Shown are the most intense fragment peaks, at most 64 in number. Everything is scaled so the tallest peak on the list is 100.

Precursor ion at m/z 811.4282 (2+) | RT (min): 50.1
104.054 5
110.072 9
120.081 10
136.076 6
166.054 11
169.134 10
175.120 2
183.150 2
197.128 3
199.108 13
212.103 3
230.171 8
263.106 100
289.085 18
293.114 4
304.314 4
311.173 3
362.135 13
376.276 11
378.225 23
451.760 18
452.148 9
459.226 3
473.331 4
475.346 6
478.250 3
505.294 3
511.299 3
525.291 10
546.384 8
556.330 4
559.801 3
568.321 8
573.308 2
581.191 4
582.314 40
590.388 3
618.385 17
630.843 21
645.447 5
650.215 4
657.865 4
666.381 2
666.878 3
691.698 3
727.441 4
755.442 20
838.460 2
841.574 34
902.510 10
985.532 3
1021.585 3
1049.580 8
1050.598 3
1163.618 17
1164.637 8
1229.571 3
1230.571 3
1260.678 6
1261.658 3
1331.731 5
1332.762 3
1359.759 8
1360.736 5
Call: (tmt)-FAGLHFFNPVPM(ox) [0.80] or (tmt)-FAGLHFFNPVP(ox)M [0.15]
These differ only in where the modification sits.
Measured neutral mass: 1620.842 Da
Peak labels (first sequence):
104.054 5 imm M
110.072 9 imm H
120.081 10 imm F
136.076 6 none
166.054 11 y1
169.134 10 int PV-CO
175.120 2 none
183.150 2 none
197.128 3 int PV
199.108 13 y2-CH4SO
212.103 3 int NP
230.171 8 tag ion
263.106 100 y2
289.085 18 none
293.114 4 none
304.314 4 none
311.173 3 int NPV
362.135 13 none
376.276 11 none
378.225 23 none
451.760 18 b6++
452.148 9 none
459.226 3 y4
473.331 4 none
475.346 6 none
478.250 3 none
505.294 3 b3
511.299 3 none
525.291 10 b7++
546.384 8 none
556.330 4 none
559.801 3 none
568.321 8 none
573.308 2 b8-H2O++
581.191 4 none
582.314 40 b8++
590.388 3 a4
618.385 17 b4
630.843 21 b9++
645.447 5 none
650.215 4 none
657.865 4 none
666.381 2 none
666.878 3 none
691.698 3 none
727.441 4 none
755.442 20 b5
838.460 2 none
841.574 34 none
902.510 10 b6
985.532 3 none
1021.585 3 a7
1049.580 8 b7
1050.598 3 none
1163.618 17 b8
1164.637 8 none
1229.571 3 none
1230.571 3 none
1260.678 6 b9
1261.658 3 none
1331.731 5 none
1332.762 3 none
1359.759 8 b10
1360.736 5 none

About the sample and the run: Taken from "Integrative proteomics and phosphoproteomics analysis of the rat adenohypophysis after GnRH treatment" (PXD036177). The sample under study is from Rattus norvegicus. Experimental condition: material: adenohypophysis; multiplexed conditions: negative control and GnRH (gonadorelin) treated. The protein sample was treated with trypsin for digestion. The instrument was Q Exactive HF, and the fragmentation method was HCD.